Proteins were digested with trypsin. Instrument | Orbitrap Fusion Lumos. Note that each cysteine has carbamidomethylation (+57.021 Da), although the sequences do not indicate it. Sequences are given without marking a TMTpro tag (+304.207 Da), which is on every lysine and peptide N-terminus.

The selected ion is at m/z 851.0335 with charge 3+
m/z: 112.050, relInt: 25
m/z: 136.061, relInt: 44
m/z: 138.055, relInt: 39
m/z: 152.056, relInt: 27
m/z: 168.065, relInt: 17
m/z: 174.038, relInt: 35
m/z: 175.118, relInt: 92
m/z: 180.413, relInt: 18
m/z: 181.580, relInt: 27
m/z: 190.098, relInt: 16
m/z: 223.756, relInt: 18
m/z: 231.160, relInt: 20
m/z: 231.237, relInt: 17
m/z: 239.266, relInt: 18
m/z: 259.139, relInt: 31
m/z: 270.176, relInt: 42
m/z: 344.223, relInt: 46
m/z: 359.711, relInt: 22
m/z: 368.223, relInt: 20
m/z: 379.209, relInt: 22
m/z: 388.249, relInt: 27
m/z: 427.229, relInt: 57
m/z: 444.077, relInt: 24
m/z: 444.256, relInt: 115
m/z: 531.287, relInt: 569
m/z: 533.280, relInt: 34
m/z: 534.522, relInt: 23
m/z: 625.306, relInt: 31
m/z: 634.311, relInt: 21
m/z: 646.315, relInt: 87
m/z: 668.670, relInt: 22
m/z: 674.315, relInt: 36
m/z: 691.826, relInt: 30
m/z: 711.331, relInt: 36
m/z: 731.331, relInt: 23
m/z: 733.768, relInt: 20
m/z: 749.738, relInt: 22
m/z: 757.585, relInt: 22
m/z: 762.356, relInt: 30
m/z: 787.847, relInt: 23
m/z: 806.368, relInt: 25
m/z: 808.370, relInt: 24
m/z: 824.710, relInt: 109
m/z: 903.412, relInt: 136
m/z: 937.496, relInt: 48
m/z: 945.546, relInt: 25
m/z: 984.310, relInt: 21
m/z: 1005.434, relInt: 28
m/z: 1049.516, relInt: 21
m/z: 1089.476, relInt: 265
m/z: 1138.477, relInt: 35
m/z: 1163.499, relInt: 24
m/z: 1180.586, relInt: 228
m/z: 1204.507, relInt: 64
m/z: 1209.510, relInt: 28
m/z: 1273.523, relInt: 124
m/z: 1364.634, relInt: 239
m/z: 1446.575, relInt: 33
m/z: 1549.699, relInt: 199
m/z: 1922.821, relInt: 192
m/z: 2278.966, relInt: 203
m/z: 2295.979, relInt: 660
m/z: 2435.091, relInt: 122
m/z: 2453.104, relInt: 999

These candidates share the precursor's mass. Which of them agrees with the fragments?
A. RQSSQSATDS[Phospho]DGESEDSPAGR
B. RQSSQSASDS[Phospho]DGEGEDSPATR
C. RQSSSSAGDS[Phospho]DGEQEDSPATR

C, which is RQSSSSAGDS[Phospho]DGEQEDSPATR. Matched fragment ions of the b and y series: 3 for A, 6 for B and 12 for C.

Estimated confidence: high
Peak identities:
* 531.287 = y5
* 1089.476 = y10
* 1364.634 = b11-H3PO4
* 1180.586 = b9
* 2278.966 = b20-H3PO4
* 1922.821 = b16-H3PO4
* 903.412 = y8
* 1273.523 = y12-H3PO4
* 444.256 = y4
* 175.118 = y1
* 646.315 = y6
* 1204.507 = y11
* 427.229 = y4-NH3
* 937.496 = b6
* 711.331 = b12-H3PO4++
* 1138.477 = b19++
* 533.280 = b8++
* 625.306 = b10-H3PO4++
* 259.139 = y2-NH3
* 1005.434 = b17-H3PO4++
* 231.160 = b1++